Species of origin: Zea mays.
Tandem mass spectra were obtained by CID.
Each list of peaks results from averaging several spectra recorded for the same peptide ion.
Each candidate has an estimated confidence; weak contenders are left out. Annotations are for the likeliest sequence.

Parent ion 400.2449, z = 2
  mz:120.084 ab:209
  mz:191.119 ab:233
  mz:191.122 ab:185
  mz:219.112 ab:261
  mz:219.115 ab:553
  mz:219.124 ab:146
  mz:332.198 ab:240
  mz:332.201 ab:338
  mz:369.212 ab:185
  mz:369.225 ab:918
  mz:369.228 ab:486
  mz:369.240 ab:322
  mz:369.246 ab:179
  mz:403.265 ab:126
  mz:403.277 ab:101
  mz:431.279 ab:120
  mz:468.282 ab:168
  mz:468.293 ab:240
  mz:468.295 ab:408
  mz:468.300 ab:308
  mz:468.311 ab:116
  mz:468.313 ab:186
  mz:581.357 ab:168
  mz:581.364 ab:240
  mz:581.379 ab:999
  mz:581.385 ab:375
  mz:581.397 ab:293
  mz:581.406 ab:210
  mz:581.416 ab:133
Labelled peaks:
* 191.119 = a2
* 219.112 = b2
* 332.198 = b3
* 369.225 = y3
* 468.293 = y4
* 581.379 = y5
Possible identities:
1) AFLVPPR: very likely
Molecular formula: C39H62N10O8
Calculated monoisotopic mass: 798.4752 Da
Intensity explained: 34%
Cleavages seen: 3 of 6
Order taken from the database: A1-F2, P5-R7